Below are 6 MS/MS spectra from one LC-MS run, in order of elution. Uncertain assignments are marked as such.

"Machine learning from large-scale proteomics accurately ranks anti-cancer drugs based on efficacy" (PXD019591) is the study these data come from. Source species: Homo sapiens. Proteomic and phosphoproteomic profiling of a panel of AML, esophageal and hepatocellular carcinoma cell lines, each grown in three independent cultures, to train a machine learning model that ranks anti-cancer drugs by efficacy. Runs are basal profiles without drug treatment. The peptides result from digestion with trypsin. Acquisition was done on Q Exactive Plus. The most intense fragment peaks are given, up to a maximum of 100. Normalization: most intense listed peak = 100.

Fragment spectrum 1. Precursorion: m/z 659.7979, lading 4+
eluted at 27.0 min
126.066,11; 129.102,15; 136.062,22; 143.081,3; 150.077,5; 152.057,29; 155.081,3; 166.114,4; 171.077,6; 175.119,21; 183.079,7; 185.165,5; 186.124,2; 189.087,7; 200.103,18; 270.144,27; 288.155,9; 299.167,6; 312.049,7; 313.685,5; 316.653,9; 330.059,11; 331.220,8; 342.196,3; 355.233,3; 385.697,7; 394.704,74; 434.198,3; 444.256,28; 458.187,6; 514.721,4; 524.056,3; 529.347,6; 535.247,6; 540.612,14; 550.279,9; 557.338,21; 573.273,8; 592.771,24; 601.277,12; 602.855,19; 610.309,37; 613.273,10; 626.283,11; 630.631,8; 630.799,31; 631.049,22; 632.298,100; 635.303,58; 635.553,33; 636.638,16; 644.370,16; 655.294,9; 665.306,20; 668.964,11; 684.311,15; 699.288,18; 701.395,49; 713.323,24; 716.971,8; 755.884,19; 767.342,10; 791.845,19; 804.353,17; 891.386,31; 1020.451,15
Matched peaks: 175.119 is y1 +R | 434.198 is y4 +SGD | 535.247 is y5 +T | 632.298 is y6 +P | 316.653 is y6 2+ | 804.353 is y8 +GD | 891.386 is y9 +S | 514.721 is y10 2+ +H | 444.256 is b4 | 557.338 is b5 +I | 644.370 is b6 +S | 701.395 is b7 +G | 668.964 is b20 3+ | 699.288 is y14-H3PO4 2+ | 791.845 is y16-H3PO4 2+ | 313.685 is b6-H2O 2+ | 342.196 is b7-H2O 2+ | 755.884 is b16-H3PO4 2+ | 529.347 is a5 | 635.303 is prec-H3PO4 4+ | 655.294 is prec-H2O 4+ | 155.081 is int. GP | 171.077 is int. ST-H2O | 186.124 is int. GK | 189.087 is int. ST | 270.144 is int. STV-H2O | 288.155 is int. STV | 458.187 is int. PTSGD | 635.553 is prec-H3PO4 4+ isotope
Interpretation: RSTVISGPGTGKGS(+79.97)QDHSGDPTSGDR [confident, 98%]
Calculated monoisotopic mass: 2635.1624 Da
Matched intensity: 50%
Bonds covered: 11 of 25

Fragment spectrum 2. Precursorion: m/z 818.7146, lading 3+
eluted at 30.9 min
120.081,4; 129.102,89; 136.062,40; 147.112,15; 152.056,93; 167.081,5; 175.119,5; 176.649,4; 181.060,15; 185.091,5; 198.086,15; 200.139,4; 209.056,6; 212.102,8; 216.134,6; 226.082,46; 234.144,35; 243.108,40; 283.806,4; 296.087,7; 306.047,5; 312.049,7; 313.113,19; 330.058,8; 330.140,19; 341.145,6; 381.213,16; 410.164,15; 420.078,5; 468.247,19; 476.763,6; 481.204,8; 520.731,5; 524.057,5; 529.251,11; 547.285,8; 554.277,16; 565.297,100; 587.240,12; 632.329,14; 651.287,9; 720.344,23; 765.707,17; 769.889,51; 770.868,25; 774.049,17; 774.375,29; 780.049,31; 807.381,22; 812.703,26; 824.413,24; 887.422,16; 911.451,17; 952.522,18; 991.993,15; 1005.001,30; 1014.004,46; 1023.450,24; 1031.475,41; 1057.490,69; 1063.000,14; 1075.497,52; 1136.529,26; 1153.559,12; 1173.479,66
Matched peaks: 147.112 is y1 +K | 234.144 is y2 +S | 381.213 is y3 +F | 468.247 is y4 +S | 565.297 is y5 +P | 1173.479 is y10 | 587.240 is y10 2+ | 651.287 is y11 2+ +K | 1063.000 is y19 2+ | 243.108 is b2 +QN | 330.140 is b3 +S | 1153.559 is b11 | 129.102 is y1-H2O | 216.134 is y2-H2O | 547.285 is y5-H2O | 1075.497 is y10-H3PO4 | 1014.004 is y19-H3PO4 2+ | 226.082 is b2-NH3 | 313.113 is b3-NH3 | 410.164 is b4-NH3 | 481.204 is b5-NH3 | 1023.450 is b10-NH3 | 1136.529 is b11-NH3 | 632.329 is b12-H2O 2+ | 812.703 is prec-H2O 3+ | 167.081 is int. SP-H2O | 185.091 is int. SP | 212.102 is int. PN | 341.145 is int. PNE | 120.081 is F immonium
Interpretation: QNSPAGNKENIKPNETS(+79.97)PSFSK [likely, 80%]; or QNSPAGNKENIKPNET(+79.97)SPSFSK [unlikely, 10%]
The site of the modification is ambiguous.

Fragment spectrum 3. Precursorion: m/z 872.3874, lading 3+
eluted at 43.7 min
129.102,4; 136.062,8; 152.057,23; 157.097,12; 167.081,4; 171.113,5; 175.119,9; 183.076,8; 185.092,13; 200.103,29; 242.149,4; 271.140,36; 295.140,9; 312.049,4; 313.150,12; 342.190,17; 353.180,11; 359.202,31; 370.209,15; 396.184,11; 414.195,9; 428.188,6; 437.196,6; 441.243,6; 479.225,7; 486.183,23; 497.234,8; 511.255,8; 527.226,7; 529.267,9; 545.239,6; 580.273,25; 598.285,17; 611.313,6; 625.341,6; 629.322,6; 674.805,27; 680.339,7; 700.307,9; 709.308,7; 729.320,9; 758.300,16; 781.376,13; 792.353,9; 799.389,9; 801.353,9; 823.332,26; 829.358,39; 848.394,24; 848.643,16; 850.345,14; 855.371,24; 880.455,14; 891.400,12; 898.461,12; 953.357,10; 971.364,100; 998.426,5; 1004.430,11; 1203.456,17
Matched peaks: 175.119 is y1 +R | 359.202 is y3 +PS | 971.364 is y8 | 486.183 is y8 2+ | 1203.456 is y10 +TM | 758.300 is y13 2+ +PSQ | 850.345 is y15 2+ +PS | 200.103 is b2 +AQ | 271.140 is b3 +A | 370.209 is b4 +V | 441.243 is b5 +A | 629.322 is b7 +ST | 529.267 is y5-H3PO4 | 953.357 is y8-H2O | 437.196 is y8-H3PO4 2+ | 1004.430 is y9-H3PO4 | 709.308 is y13-H3PO4 2+ | 801.353 is y15-H3PO4 2+ | 183.076 is b2-NH3 | 353.180 is b4-NH3 | 511.255 is b6-NH3 | 611.313 is b7-H2O | 799.389 is b9-H2O | 898.461 is b10-H2O | 157.097 is int. PS-CO | 167.081 is int. PS-H2O | 171.113 is int. AV | 185.092 is int. PS | 242.149 is int. AVA | 295.140 is int. PSQ-H2O | 313.150 is int. PSQ | 414.195 is int. PSQT | 497.234 is int. PSPSQ | 545.239 is int. PSQTM | 598.285 is int. PSPSQT
Interpretation: AQAVASTSTVPSPSQTMPSC(+57.02)TS(+79.97)PSR [probable, 85%]; or AQAVASTSTVPSPSQTMPSC(+57.02)T(+79.97)SPSR [unlikely, 10%]
The site of the modification is ambiguous.
Calculated monoisotopic mass: 2614.1404 Da
Matched intensity: 59%
Bonds covered: 11 of 24

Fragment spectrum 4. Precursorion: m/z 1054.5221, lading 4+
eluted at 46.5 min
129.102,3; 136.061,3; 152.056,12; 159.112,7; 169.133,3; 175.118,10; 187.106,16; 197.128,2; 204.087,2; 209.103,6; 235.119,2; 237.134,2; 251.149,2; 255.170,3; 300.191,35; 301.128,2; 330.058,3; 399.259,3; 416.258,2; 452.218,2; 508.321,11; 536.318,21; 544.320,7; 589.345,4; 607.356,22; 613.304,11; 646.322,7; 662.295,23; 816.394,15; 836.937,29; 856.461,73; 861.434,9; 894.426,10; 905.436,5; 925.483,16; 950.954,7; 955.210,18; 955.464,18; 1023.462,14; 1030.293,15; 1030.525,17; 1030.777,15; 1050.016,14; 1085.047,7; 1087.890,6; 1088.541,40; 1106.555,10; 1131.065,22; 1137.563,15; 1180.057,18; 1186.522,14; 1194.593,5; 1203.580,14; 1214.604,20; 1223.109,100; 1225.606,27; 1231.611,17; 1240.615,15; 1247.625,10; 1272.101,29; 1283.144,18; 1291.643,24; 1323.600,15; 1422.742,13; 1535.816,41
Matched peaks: 175.118 is y1 +R | 416.258 is y3 +QL | 544.320 is y4 +Q | 856.461 is y7 +PTN | 1023.462 is y8 +S(+79.97) | 1186.522 is y9 +Y | 662.295 is y10 2+ +H | 1180.057 is y20 2+ | 1272.101 is y22 2+ +PS | 1203.580 is y33 3+ | 187.106 is b2 +SV | 300.191 is b3 +L | 399.259 is b4 +V | 536.318 is b5 +H | 607.356 is b6 +A | 1422.742 is b15 | 1535.816 is b16 +L | 836.937 is b17 2+ +H | 1085.047 is b22 2+ | 925.483 is y8-H3PO4 | 1088.541 is y9-H3PO4 | 1225.606 is y10-H3PO4 | 613.304 is y10-H3PO4 2+ | 950.954 is y16-H2O 2+ | 1131.065 is y20-H3PO4 2+ | 1223.109 is y22-H3PO4 2+ | 589.345 is b6-H2O | 1291.643 is b14-H2O | 646.322 is b14-H2O 2+ | 1283.144 is b26-H2O 2+ | 159.112 is a2 | 508.321 is a5 | 1050.016 is prec-H2O 4+ | 169.133 is int. PV-CO | 197.128 is int. PV | 209.103 is int. HA | 235.119 is int. HP | 237.134 is int. VH | 251.149 is int. LH | 301.128 is int. HY
Interpretation: SVLVHAGSQGQSSALLHPSPTNQQASPVIHYS(+79.97)PTNQQLR [probable, 90%]
Calculated monoisotopic mass: 4214.0658 Da
Matched intensity: 73%
Bonds covered: 17 of 38

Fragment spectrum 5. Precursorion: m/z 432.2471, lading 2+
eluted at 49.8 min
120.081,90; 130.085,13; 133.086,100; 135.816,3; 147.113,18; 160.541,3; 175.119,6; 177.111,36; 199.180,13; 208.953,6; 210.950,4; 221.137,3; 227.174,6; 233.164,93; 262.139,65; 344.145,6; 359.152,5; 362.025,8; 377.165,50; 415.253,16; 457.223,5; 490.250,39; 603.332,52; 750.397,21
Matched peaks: 147.113 is y1 +K | 262.139 is y2 +D | 377.165 is y3 +D | 490.250 is y4 +L | 750.397 is y6 +LF | 227.174 is b2 +IL | 130.085 is y1-NH3 | 359.152 is y3-H2O | 199.180 is a2 | 344.145 is int. LDD | 120.081 is F immonium
Interpretation: ILFLDDK [confident, 99%]
Calculated monoisotopic mass: 862.4800 Da
Matched intensity: 49%
Bonds covered: 6 of 6

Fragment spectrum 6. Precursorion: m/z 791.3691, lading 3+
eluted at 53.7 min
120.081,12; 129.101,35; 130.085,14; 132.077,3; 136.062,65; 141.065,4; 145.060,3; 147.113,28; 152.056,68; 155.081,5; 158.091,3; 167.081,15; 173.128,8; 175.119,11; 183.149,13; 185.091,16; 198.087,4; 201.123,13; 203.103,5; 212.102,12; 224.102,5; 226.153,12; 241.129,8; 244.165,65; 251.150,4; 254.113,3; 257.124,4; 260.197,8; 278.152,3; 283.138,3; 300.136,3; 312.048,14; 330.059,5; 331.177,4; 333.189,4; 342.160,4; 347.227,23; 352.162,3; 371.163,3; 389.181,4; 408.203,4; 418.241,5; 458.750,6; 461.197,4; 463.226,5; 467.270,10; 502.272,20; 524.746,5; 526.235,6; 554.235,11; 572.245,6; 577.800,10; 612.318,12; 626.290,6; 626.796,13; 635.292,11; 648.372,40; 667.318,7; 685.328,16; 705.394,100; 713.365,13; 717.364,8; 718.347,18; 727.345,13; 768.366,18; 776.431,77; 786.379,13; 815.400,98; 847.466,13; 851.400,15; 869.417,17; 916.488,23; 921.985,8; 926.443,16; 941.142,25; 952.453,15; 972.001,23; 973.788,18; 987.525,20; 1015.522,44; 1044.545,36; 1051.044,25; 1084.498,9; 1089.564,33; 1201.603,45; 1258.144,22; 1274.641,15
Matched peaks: 147.113 is y1 +K | 260.197 is y2 +L | 347.227 is y3 +S | 648.372 is y6 +PGF | 705.394 is y7 +G | 776.431 is y8 +A | 847.466 is y9 +A | 572.245 is b5 | 685.328 is b6 +L | 786.379 is b7 +T | 129.101 is y1-H2O | 130.085 is y1-NH3 | 916.488 is y10-H3PO4 | 458.750 is y10-H3PO4 2+ | 987.525 is y11-H3PO4 | 1044.545 is y12-H3PO4 | 626.796 is y13-H2O 2+ | 554.235 is b5-H2O | 667.318 is b6-H2O | 768.366 is b7-H2O | 869.417 is b8-H2O | 1084.498 is b10-H2O | 635.292 is b12-H2O 2+ | 203.103 is a2 | 212.102 is int. GPG | 257.124 is int. QGA | 283.138 is int. AGPG | 389.181 is int. PGFS | 120.081 is F immonium
Interpretation: ETGFHLTTTNQGAS(+79.97)AAGPGFSLK [confident, 99%]
Calculated monoisotopic mass: 2371.0846 Da
Matched intensity: 39%
Bonds covered: 10 of 22